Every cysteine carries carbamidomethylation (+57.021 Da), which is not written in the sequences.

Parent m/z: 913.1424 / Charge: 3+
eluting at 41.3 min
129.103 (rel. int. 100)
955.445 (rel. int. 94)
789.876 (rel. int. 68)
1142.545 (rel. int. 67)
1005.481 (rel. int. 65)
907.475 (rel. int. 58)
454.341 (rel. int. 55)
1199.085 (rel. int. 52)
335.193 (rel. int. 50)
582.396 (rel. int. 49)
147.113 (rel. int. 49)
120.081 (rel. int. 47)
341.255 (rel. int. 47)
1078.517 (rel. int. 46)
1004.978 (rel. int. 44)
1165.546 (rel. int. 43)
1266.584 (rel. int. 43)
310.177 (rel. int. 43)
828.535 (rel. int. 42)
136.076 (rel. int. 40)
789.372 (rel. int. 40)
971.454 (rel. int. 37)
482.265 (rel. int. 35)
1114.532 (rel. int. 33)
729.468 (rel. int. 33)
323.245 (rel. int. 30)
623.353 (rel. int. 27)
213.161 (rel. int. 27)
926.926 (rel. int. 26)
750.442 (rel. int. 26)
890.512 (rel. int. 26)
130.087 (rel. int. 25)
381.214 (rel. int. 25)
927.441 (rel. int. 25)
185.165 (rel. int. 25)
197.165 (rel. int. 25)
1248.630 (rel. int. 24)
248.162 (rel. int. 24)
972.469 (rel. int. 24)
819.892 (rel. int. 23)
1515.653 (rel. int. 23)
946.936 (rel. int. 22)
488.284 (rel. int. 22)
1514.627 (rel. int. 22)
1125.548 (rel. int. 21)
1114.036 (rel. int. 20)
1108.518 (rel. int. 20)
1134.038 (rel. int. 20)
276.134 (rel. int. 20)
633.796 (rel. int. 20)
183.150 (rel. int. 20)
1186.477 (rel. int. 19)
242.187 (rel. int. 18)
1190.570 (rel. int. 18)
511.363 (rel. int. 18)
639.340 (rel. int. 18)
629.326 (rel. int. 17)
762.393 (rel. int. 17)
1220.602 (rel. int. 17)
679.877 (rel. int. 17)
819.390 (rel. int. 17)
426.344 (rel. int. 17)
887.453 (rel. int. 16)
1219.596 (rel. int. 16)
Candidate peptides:
1) KLVLGAFVGGSAGNSLTGHNNNFFSTK (prob. 99%)
PTMs: none; Molecular formula: C122H189N35O37; Calculated mass: 2736.3984 Da; Precursor error: +2.6 ppm; Share of listed intensity explained: 73%; Order taken from the database: K1-L2, G10-A12, G13-S15
Marked peaks: {"F immonium": 120.081, "y1-H2O": 129.103, "y1-NH3": 130.087, "y1": 147.113, "internal LV-CO": 185.165, "internal LV": 213.161, "b2": 242.187, "y2": 248.162, "internal GAF": 276.134, "b3-H2O": 323.245, "y3": 335.193, "b3": 341.255, "a4": 426.344, "b4": 454.341, "y4": 482.265, "b5": 511.363, "b6": 582.396, "y5": 629.326, "y11++": 633.796, "b15++": 679.877, "b7": 729.468, "y15++": 819.390, "y15++ iso1": 819.892, "b8": 828.535, "parent-NH3+++": 907.475, "y18++": 926.926, "y19-NH3++": 946.936, "y19++": 955.445, "y8": 971.454, "y20++": 1004.978, "y20++ iso1": 1005.481, "y21++": 1078.517, "y9": 1108.518, "y22++": 1114.036, "y22++ iso1": 1114.532, "y23-NH3++": 1134.038, "y23++": 1142.545, "y10": 1165.546, "y24-NH3++": 1190.570, "y24++": 1199.085, "y25++": 1248.630, "y11": 1266.584}

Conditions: The sample is from Homo sapiens. Peptide fragmentation: HCD.